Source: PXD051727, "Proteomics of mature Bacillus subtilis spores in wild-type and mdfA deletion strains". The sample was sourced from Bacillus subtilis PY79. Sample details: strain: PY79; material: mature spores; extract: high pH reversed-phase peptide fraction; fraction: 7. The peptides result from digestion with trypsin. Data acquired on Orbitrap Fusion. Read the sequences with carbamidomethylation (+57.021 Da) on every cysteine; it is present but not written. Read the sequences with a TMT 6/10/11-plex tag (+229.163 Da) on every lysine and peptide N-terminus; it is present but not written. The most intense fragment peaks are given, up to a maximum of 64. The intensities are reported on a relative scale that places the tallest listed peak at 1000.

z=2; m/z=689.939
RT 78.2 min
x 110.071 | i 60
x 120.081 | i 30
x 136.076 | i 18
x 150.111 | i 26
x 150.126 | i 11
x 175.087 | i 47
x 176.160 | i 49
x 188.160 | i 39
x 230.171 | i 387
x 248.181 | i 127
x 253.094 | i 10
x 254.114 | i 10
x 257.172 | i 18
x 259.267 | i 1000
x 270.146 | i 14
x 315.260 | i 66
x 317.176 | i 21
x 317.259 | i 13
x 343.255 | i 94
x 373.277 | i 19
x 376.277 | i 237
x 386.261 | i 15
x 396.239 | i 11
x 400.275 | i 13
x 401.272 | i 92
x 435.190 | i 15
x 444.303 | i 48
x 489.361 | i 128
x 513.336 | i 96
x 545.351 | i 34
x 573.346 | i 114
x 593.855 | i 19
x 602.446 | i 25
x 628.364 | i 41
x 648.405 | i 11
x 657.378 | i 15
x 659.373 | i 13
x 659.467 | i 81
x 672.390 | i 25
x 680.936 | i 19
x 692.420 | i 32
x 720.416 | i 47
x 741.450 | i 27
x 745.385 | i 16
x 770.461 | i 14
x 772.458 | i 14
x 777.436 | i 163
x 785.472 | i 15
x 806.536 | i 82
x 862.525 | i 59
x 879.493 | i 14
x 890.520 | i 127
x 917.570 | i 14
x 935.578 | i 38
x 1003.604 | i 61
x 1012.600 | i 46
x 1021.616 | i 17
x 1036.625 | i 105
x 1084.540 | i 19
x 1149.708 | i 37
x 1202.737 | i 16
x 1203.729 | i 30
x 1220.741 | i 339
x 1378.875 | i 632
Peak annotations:
  376.277 y1+ +K
  489.361 y2+ +I
  602.446 y3+ +I
  659.467 y4+ +G
  806.536 y5+ +F
  935.578 y6+ +E
  1036.625 y7+ +T
  343.255 b1+ +L
  444.303 b2+ +T
  573.346 b3+ +E
  720.416 b4+ +F
  777.436 b5+ +G
  890.520 b6+ +I
  1003.604 b7+ +I
  917.570 y6-H2O+
  315.260 a1+
  545.351 a3+
  692.420 a4+
  862.525 a6+
  680.936 precursor-H2O++
  1378.875 precursor+
  435.190 internal TEFG
  120.081 Imm-F
  230.171 intact tag
Candidate peptides: {"LTEFGIIK": 0.99}
PTMs: only the fixed ones | Molecular formula: C60[13C]8H113N11[15N]2O16 | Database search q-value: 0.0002 | Organism: Bacillus subtilis | Measured neutral mass: 1377.863 Da | Order not shown by the fragments: none